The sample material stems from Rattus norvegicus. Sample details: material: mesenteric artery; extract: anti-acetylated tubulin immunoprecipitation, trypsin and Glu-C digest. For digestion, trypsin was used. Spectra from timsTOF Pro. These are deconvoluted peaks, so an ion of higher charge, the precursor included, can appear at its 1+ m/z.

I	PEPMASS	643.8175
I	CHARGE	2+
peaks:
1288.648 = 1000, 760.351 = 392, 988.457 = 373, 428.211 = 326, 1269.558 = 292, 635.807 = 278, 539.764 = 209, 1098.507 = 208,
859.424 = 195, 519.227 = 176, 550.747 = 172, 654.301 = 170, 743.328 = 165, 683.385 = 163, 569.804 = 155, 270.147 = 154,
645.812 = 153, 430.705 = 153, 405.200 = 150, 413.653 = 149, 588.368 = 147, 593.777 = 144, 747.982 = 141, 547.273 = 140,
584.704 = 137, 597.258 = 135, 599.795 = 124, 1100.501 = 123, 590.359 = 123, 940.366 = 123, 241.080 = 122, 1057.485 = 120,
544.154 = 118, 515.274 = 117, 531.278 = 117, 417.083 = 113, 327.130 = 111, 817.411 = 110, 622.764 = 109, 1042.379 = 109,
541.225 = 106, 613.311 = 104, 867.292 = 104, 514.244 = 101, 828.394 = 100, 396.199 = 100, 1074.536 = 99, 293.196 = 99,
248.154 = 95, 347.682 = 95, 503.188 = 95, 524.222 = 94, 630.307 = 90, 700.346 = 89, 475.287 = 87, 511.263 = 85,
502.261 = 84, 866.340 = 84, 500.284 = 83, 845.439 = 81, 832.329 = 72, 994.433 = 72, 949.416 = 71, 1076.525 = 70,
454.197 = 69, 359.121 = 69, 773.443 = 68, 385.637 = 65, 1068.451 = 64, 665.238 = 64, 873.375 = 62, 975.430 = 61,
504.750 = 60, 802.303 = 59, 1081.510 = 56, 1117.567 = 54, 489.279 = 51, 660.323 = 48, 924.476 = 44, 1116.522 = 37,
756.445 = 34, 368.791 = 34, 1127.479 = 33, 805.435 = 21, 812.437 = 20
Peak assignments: {"531.278": "y(4)", "760.351": "y(6) +DN", "859.424": "y(7) +V", "988.457": "y(8) +E", "1116.522": "y(9) +Q", "428.211": "b(4)", "743.328": "y(6)-NH3", "1098.507": "y(9)-H2O"}
What it could be: {"GIQEVDNEVQR": 0.99}
Modified residues: none | Formula: C52H87N17O21 | Share of listed intensity explained: 17% | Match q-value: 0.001 | Protein: ATP-binding cassette, subfamily A (ABC1), member 8a (Abca8a, D3ZCF8) | Position in protein: 593-603 | Protein's organism: Rattus norvegicus